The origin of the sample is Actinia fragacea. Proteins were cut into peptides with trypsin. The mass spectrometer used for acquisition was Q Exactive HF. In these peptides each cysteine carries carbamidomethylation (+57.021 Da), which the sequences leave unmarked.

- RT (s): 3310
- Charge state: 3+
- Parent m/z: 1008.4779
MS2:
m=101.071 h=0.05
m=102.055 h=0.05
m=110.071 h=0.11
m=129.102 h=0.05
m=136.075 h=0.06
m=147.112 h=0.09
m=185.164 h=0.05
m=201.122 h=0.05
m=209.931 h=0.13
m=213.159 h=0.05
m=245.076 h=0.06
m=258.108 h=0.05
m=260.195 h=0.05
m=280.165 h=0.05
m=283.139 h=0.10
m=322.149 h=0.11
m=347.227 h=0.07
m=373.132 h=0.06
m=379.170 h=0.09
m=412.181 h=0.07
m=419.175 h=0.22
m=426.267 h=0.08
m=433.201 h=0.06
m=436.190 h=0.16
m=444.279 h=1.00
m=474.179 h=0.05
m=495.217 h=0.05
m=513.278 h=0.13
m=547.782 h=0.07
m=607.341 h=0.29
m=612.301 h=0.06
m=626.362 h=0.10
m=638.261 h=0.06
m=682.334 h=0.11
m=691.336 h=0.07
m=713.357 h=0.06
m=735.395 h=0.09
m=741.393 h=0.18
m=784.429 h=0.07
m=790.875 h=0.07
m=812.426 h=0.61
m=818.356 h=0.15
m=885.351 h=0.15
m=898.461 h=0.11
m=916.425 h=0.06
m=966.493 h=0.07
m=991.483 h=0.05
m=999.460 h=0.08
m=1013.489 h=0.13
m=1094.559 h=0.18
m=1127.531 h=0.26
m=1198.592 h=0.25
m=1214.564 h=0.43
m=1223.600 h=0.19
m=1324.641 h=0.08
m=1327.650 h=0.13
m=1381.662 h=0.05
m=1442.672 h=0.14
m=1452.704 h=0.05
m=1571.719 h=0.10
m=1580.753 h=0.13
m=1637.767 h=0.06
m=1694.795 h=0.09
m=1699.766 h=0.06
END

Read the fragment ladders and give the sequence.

The uncharged mass of the precursor at m/z 1008.4779 (3+) is 3022.412 Da.

y ions in order from the C-terminus, measured from water plus a proton (19.018):
y1 147.112: +128.094 = K
y2 260.195: +113.083 = L/I
y3 347.227: +87.032 = S
y4 444.279: +97.052 = P
y5 607.341: +163.062 = Y
y6 735.395: +128.054 = Q
y7 898.461: +163.066 = Y
y8 1013.489: +115.028 = D
y9 1127.531: +114.042 = N
y10 1214.564: +87.033 = S
y11 1327.650: +113.086 = L/I
y12 1442.672: +115.022 = D
y13 1571.719: +129.047 = E
y ion 1699.766: +128.047 = a mass that would fit Q, or A + G
Going from the last y ion to the whole peptide (MH+): 1323.65 = a stretch of undetermined residues

b ladder, read from the N-terminal end, beginning with a proton (1.007):
b2 213.159: +212.152 = a mass that would fit L/I + V
b4 513.278: +300.119 = a mass that would fit H + Y, or N + W
b5 626.362: +113.084 = L/I
b6 741.393: +115.031 = D
b7 812.426: +71.033 = A
b9 966.493: +154.067 = a mass that would fit G + P
b10 1094.559: +128.066 = Q
b11 1223.600: +129.041 = E
b12 1324.641: +101.041 = T
b13 1381.662: +57.021 = G
b14 1452.704: +71.042 = A

Partial sequence: [212.152 Da][300.119 Da]LDA[154.067 Da]QETGAEDLSNDYQYPSLK. L stands for leucine or isoleucine, which have the same mass.

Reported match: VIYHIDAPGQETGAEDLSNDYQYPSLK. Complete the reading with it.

212.152 Da is VI, whose residues add up to 212.152.
300.119 Da is YH, whose residues add up to 300.122.
154.067 Da is PG, whose residues add up to 154.074.
Whole peptide: calculated 3022.420 Da, measured 3022.412.

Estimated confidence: secure
Annotated peaks:
101.071: immonium Q
102.055: immonium E
110.071: immonium H
129.102: y1-H2O
136.075: immonium Y
147.112: y1
185.164: a2
201.122: int LS
213.159: b2
245.076: int ED
258.108: int QE
260.195: y2
283.139: int PGQ
347.227: y3
373.132: int GAED
412.181: int PGQE
426.267: y4-H2O
444.279: y4
513.278: b4
547.782: b10(2+)
607.341: y5
612.301: b11(2+)
626.362: b5
682.334: b13-H2O(2+)
691.336: b13(2+)
735.395: y6
741.393: b6
784.429: a7
812.426: b7
898.461: y7
966.493: b9
1013.489: y8
1094.559: b10
1127.531: y9
1214.564: y10
1223.600: b11
1324.641: b12
1327.650: y11
1381.662: b13
1442.672: y12
1452.704: b14
1571.719: y13
1699.766: y15